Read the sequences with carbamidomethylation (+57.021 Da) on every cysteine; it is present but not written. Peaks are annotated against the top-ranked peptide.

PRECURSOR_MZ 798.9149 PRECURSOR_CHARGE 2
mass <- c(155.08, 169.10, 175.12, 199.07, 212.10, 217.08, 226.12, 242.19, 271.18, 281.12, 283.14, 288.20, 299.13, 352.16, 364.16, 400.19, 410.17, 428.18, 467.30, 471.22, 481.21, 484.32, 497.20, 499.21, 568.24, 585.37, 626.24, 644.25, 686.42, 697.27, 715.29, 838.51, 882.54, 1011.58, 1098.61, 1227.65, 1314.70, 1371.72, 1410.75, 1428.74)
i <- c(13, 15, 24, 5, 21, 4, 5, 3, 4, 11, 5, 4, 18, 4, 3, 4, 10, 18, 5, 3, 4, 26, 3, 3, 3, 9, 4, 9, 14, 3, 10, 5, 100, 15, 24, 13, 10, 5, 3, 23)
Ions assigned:
175.12 y1
288.20 y2
484.32 y4
585.37 y5
686.42 y6
882.54 y8
1011.58 y9
1098.61 y10
1227.65 y11
1314.70 y12
1371.72 y13
1428.74 y14
169.10 b2
226.12 b3
283.14 b4
499.21 b6
715.29 b8
271.18 y2-NH3
467.30 y4-NH3
352.16 b5-H2O
481.21 b6-H2O
568.24 b7-H2O
697.27 b8-H2O
471.22 a6
155.08 internal PG
199.07 internal SE-H2O
212.10 internal PGG
217.08 internal SE
299.13 internal PGGS
428.18 internal PGGSE
Peptide: APGGSESEPVTTPVLR, probability 99%
Elemental formula: C68H113N19O25
Explained intensity: 88%
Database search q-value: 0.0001
Source protein: Junctophilin-4 (Jph4, Q80WT0)
Taxon: Mus musculus
Precursor neutral mass: 1595.815 Da

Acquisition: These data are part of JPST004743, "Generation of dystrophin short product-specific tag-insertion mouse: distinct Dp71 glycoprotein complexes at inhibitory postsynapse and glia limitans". Species: Mus musculus. Peptides were generated by digestion with trypsin. Fragmentation: HCD; instrument: Q Exactive.